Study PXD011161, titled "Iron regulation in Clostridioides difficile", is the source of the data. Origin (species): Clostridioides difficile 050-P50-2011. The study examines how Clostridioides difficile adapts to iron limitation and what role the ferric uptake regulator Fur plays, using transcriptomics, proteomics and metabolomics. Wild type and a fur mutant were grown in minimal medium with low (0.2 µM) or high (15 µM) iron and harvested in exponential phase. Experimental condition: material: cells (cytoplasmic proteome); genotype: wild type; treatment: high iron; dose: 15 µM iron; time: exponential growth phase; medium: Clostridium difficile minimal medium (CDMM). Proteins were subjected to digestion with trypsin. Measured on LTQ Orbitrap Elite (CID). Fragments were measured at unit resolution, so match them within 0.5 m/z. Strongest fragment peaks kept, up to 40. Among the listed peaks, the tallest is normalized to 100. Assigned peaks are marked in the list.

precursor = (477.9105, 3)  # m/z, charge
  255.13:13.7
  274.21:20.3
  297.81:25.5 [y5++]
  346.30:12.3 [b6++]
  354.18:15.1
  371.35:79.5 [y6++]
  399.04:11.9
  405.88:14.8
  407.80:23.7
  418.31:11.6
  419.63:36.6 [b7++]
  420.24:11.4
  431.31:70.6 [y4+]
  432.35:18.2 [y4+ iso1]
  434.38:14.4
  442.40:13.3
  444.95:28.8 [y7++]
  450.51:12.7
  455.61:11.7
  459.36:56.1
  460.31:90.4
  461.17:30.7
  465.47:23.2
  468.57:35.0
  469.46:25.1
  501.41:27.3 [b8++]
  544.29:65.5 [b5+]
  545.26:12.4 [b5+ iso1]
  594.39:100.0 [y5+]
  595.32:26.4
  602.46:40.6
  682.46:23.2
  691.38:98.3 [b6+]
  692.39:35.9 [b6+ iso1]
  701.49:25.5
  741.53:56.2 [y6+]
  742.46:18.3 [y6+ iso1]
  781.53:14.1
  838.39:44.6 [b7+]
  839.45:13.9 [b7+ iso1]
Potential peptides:
* LESDVFFYGLNK: secure
Mods: none | Intensity explained: 57% | Bonds covered: 4 of 11 | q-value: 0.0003 | Precursor neutral mass: 1430.710 Da | Order not fixed by the main ion series: L1-V5, G9-K12